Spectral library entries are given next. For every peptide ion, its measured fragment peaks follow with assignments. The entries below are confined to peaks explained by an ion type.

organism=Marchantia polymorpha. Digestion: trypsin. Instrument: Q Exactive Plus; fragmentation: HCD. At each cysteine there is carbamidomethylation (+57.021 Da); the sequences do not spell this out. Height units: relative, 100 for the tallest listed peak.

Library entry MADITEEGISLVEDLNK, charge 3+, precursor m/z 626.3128
[102.055, 27] <E immonium>
[104.053, 26] <M immonium>
[129.102, 25] <y1-H2O>
[130.086, 11] <y1-NH3>
[147.113, 21] <y1>
[173.129, 49] <int. IS-CO>
[175.090, 21] <a2>
[185.165, 12] <int. LV-CO>
[201.124, 60] <int. IS>
[203.086, 10] <b2>
[213.160, 12] <int. LV>
[229.118, 29] <int. DI>
[261.156, 32] <y2>
[318.111, 35] <b3>
[344.146, 15] <int. VED>
[374.239, 20] <y3>
[489.266, 32] <y4>
[532.240, 13] <b5>
[618.307, 75] <y5>
[661.279, 13] <b6>
[717.377, 100] <y6>
[829.344, 21] <b8-H2O>
[830.458, 30] <y7>
[847.339, 23] <b8>
[917.491, 62] <y8>
Match confidence: 0.99